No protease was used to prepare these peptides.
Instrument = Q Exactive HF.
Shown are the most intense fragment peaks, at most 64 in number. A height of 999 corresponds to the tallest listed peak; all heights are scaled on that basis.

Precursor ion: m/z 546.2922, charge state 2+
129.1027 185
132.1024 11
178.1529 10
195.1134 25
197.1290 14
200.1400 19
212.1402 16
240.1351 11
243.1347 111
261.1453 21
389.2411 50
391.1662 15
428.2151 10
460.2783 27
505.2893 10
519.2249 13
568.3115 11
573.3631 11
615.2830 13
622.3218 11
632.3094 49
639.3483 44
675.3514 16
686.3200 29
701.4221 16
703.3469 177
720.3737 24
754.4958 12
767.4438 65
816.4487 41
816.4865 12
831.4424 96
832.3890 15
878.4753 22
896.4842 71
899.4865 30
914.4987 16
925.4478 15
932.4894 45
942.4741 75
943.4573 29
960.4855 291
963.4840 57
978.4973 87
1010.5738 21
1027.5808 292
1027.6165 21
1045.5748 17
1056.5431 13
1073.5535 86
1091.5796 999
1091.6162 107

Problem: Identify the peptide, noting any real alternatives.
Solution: KM[Oxidation]DQLAKEL [confident, 99%]

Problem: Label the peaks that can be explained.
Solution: 132.1024 y(1); 212.1402 b(2)-64; 243.1347 y(2)-18; 261.1453 y(2); 389.2411 y(3); 391.1662 b(3); 428.2151 internal-DQLA; 460.2783 y(4); 519.2249 b(4); 568.3115 b(5)-64; 573.3631 y(5); 615.2830 b(5)-17; 632.3094 b(5); 639.3483 b(6)-64; 675.3514 a(6); 686.3200 b(6)-17; 701.4221 y(6); 703.3469 b(6); 767.4438 b(7)-64; 816.4487 y(7); 831.4424 b(7); 896.4842 b(8)-64; 899.4865 y(8)-64; 932.4894 a(8); 942.4741 b(8)-18; 943.4573 b(8)-17; 960.4855 b(8); 963.4840 y(8); 1091.5796 precursor

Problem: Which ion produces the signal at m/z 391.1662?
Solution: The ion at m/z 391.1662 is b(3), corresponding to the first 3 residues (KMD), charge 1+.

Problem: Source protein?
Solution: Chromogranin-A (CHGA, P10645), residues 344 to 352.

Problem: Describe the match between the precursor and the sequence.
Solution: Theory gives m/z 546.2919; the error is then +0.6 ppm.

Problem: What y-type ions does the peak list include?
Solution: y1, y2, y3, y4, y5, y6, y7 and y8.